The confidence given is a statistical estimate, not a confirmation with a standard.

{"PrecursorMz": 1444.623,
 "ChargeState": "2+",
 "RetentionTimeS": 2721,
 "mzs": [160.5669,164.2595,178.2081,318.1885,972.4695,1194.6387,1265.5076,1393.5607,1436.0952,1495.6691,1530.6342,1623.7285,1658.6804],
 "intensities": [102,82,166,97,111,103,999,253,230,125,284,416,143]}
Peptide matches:
- GKQYWEYQFQHQPSQEEC[+57.0215]EGSSR | 60%
Measured neutral mass: 2887.231 Da
Assignments: 1265.5076 = y11, 1623.7285 = b12, 1530.6342 = y13, 1393.5607 = y12, 1436.0952 = precursor-NH3²⁺, 1658.6804 = y14, 1495.6691 = b11

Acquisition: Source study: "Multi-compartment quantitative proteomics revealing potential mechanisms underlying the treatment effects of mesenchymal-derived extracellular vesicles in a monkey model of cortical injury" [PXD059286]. Sample: Macaca mulatta. The sample: material: depleted plasma; health: cortical injury of primary motor cortex; time: 14 days after injury (before second infusion). The proteins were cleaved with trypsin. The measurements used Orbitrap Fusion Lumos as the mass spectrometer and HCD for fragmentation.